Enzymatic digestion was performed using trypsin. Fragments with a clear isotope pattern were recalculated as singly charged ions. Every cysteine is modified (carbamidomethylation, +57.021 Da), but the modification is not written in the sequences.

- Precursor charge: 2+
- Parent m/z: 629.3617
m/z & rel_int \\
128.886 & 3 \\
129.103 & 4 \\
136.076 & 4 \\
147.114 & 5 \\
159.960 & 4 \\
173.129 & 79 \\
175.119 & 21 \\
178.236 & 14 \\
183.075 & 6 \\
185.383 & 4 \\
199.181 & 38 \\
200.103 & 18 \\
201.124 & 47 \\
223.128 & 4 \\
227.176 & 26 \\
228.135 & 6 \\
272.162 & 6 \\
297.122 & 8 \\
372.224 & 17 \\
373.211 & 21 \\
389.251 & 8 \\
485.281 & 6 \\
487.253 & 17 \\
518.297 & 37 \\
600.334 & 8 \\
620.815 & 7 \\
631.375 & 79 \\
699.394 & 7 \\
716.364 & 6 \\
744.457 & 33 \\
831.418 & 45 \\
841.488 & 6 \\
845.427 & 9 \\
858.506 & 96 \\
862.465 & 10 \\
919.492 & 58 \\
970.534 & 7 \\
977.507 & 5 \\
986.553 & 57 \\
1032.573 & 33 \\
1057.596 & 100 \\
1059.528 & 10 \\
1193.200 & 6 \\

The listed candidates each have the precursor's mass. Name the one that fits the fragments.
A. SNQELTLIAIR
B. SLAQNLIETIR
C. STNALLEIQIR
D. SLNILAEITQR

Result: B, SLAQNLIETIR. Matched b and y ion counts: 2 for A, 11 for B, 4 for C and 3 for D.

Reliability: high
Annotation: a2 at 173.129; y1 at 175.119; internal LI-28 at 199.181; internal AQ at 200.103; b2 at 201.124; internal LI at 227.176; internal NL at 228.135; b3 at 272.162; y3-17 at 372.224; y3 at 389.251; y8-17^2+ at 485.281; y4 at 518.297; y5 at 631.375; y6 at 744.457; y7-17 at 841.488; y7 at 858.506; b9 at 970.534; y8 at 986.553; y9 at 1057.596